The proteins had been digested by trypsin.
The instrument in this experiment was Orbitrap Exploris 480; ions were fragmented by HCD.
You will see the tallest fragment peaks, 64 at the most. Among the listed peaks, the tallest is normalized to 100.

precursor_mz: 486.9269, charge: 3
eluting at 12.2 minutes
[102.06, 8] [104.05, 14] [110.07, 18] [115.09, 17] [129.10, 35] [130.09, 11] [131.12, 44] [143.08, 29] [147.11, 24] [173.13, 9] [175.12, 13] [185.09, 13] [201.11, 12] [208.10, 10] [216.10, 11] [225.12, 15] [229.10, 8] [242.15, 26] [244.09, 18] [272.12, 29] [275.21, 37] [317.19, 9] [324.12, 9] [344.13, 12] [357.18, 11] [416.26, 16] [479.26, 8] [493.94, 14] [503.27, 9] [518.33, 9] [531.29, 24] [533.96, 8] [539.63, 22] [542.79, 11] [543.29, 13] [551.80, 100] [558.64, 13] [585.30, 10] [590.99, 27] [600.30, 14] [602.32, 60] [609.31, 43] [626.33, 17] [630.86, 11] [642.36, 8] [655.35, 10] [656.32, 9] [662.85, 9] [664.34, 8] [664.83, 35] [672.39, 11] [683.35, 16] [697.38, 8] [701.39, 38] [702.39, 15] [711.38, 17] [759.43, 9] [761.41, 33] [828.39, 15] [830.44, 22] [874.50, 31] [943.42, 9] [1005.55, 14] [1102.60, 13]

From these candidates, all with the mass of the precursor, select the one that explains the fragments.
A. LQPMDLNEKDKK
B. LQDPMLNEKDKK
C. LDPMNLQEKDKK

Selected: B, LQDPMLNEKDKK. Ion matches (b and y): 7 for A, 12 for B and 3 for C.

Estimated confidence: very strong
Matched peaks: 147.11 (y_1), 275.21 (y_2), 518.33 (y_4), 761.41 (y_6), 874.50 (y_7), 1005.55 (y_8), 503.27 (y_8^2), 1102.60 (y_9), 551.80 (y_9^2), 609.31 (y_10^2), 242.15 (b_2), 357.18 (b_3), 129.10 (y_1-H2O), 130.09 (y_1-NH3), 542.79 (y_9-H2O^2), 543.29 (y_9-NH3^2), 600.30 (y_10-H2O^2), 664.34 (y_11-H2O^2), 664.83 (y_11-NH3^2), 225.12 (b_2-NH3), 344.13 (internal DPM), 102.06 (immonium E), 104.05 (immonium M)
Another precursor seems to contribute: AAEVADVAAR (2+, m/z 486.76): 143.08 (b_2), 175.12 (y_1), 272.12 (b_3), 317.19 (y_3), 416.26 (y_4), 531.29 (y_5), 602.32 (y_6), 656.32 (b_7), 701.39 (y_7), 830.44 (y_8)